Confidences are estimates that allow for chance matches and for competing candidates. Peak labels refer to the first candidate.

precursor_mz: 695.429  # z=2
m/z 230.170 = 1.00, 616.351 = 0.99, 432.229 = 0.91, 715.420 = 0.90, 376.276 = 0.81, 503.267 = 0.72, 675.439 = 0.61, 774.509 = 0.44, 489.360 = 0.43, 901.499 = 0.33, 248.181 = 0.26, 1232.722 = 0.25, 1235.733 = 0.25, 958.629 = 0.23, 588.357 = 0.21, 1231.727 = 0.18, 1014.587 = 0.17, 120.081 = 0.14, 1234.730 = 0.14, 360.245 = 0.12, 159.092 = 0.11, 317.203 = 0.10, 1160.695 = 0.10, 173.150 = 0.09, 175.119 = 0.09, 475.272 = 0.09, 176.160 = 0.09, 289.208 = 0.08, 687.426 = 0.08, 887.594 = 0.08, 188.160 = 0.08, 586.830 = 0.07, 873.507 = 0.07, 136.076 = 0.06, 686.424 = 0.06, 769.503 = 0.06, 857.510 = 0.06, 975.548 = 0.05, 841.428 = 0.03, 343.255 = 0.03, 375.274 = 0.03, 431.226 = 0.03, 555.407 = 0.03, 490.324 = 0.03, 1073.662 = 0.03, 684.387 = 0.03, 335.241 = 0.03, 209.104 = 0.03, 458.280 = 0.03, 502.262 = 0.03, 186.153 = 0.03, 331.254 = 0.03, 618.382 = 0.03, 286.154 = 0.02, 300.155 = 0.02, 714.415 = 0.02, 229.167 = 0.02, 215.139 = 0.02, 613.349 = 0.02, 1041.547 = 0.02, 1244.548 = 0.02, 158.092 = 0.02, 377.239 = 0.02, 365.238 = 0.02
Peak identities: 159.09: Imm-W | 230.17: cleaved tag | 286.15: int VW | 289.21: a1 | 300.16: int DAI | 317.20: b1 | 376.28: y1 | 432.23: b2 | 475.27: a3 | 489.36: y2 | 503.27: b3 | 588.36: a4 | 616.35: b4 | 675.44: y3 | 686.42: precursor-H2O++ | 687.43: a5 | 715.42: b5 | 774.51: y4 | 873.51: a6 | 887.59: y5 | 901.50: b6 | 958.63: y6 | 1014.59: b7 | 1073.66: y7
Likeliest peptide: (+229.16)-SDAIVWLK(+229.16)
Chance of being right: 99%
Alternatives: none
Modified residues: a TMT 6/10/11-plex tag on the N-terminus and a TMT 6/10/11-plex tag on K8; Protein match: Asparagine--tRNA ligase, cytoplasmic (NARS1, O43776); Location: 394-401; Species: Homo sapiens; Precursor neutral mass: 1388.843 Da

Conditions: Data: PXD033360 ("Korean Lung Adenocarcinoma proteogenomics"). This one is from Homo sapiens. Sample conditions: material: lung tissue; clinical group: never-smoker lung adenocarcinoma without EGFR or ALK alteration; extract: tryptic peptides, high-pH reversed-phase fraction, global proteome; fraction: 15. Enzyme: trypsin. Run on Q Exactive, fragmented with HCD.